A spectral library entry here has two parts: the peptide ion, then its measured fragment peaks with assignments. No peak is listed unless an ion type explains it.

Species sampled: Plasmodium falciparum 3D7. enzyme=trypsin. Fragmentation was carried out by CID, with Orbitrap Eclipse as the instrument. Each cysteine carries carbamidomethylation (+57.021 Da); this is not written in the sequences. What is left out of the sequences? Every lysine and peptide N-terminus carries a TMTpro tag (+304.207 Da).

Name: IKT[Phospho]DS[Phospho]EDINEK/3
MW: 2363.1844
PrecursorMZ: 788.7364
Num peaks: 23
418.299 20 b1
425.805 18 b2(2+)
451.321 50 y1
467.324 52 b3-H3PO4(2+)
524.838 64 b4-H3PO4(2+)
573.826 79 b4(2+)
580.364 23 y2
608.336 27 b5-H3PO4(2+)
672.857 35 b6-H3PO4(2+)
694.407 54 y3
730.371 100 b7-H3PO4(2+)
779.362 12 b7(2+)
807.492 76 y4
835.903 20 b8(2+)
843.936 12 b9-H3PO4(2+)
908.457 24 b10-H3PO4(2+)
922.518 30 y5
924.971 18 y10-H3PO4(2+)
957.445 13 b10(2+)
1051.562 20 y6
1120.582 36 y7-H3PO4
1218.559 38 y7
1235.610 14 y8-H3PO4
Reliability: firm

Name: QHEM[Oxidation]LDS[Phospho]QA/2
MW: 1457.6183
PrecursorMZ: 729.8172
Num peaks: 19
287.135 8 y3-H3PO4
402.161 16 y4-H3PO4
423.709 15 b4(2+)
433.274 10 b1
480.251 12 b5(2+)
515.246 9 y5-H3PO4
537.765 63 b6(2+)
570.333 18 b2
572.275 22 b7-H3PO4(2+)
636.305 100 b8-H3PO4(2+)
697.818 63 p-CH4SO(2+)
699.374 23 b3
720.813 15 p-H2O(2+)
721.302 8 p-NH3(2+)
846.412 18 b4
928.379 6 y8-H3PO4
959.494 19 b5
1074.523 17 b6
1143.543 9 b7-H3PO4
Reliability: firm